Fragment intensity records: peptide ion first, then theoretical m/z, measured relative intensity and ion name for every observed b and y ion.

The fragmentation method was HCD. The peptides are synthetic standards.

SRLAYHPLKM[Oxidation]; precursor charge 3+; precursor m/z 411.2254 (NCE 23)
| 504.285 | 1000 | = y4
| 364.696 | 770 | = b6++
| 591.325 | 650 | = b5
| 252.646 | 540 | = y4++
| 728.384 | 300 | = b6
| 533.811 | 200 | = b9++
| 166.053 | 110 | = y1
| 294.148 | 100 | = y2
| 469.764 | 100 | = b8++
| 321.176 | 80 | = y5++
| 407.232 | 60 | = y3
| 428.262 | 50 | = b4
| 413.222 | 30 | = b7++
| 494.768 | 30 | = y8++
| 244.140 | 10 | = b2
| 641.344 | 10 | = y5

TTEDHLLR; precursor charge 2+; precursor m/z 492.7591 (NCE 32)
| 782.416 | 1000 | = y6
| 538.346 | 760 | = y4
| 442.235 | 700 | = y7++
| 653.373 | 660 | = y5
| 203.103 | 590 | = b2
| 175.119 | 570 | = y1
| 288.203 | 310 | = y2
| 327.190 | 310 | = y5++
| 401.287 | 300 | = y3
| 883.463 | 280 | = y7
| 269.677 | 190 | = y4++
| 391.711 | 160 | = y6++
| 697.315 | 50 | = b6

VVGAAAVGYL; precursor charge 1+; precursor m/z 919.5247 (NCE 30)
| 469.277 | 1000 | = b6
| 398.240 | 350 | = b5
| 327.203 | 140 | = b4
| 256.166 | 110 | = b3
| 451.255 | 100 | = y4
| 568.345 | 100 | = b7
| 295.165 | 80 | = y2
| 625.367 | 80 | = b8
| 199.144 | 70 | = b2
| 352.187 | 60 | = y3
| 522.292 | 20 | = y5
| 788.430 | 20 | = b9

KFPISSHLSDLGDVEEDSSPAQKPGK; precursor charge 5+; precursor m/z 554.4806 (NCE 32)
| 699.357 | 1000 | = b13++
| 725.430 | 670 | = y7
| 363.219 | 640 | = y7++
| 556.790 | 500 | = b10++
| 301.187 | 460 | = y3
| 572.286 | 380 | = y11++
| 507.764 | 290 | = y10++
| 276.171 | 270 | = b2
| 636.807 | 260 | = y12++
| 406.735 | 210 | = y8++
| 450.251 | 170 | = y9++
| 641.843 | 170 | = b12++
| 429.282 | 160 | = y4
| 613.332 | 150 | = b11++
| 748.891 | 120 | = b14++
| 812.462 | 110 | = y8
| 628.378 | 90 | = y6
| 147.113 | 70 | = y1
| 204.134 | 70 | = y2
| 499.277 | 60 | = b9++
| 899.495 | 60 | = y9
| 1014.521 | 50 | = y10
| 399.219 | 40 | = b7++
| 686.341 | 40 | = y13++
| 797.430 | 40 | = b7
| 910.515 | 40 | = b8
| 314.692 | 20 | = y6++
| 455.761 | 20 | = b8++
| 486.307 | 20 | = b4
| 1112.573 | 20 | = b10
| 1397.706 | 20 | = b13
| 743.855 | 10 | = y14++
| 772.365 | 10 | = y15++
| 799.391 | 10 | = y23+++
| 997.547 | 10 | = b9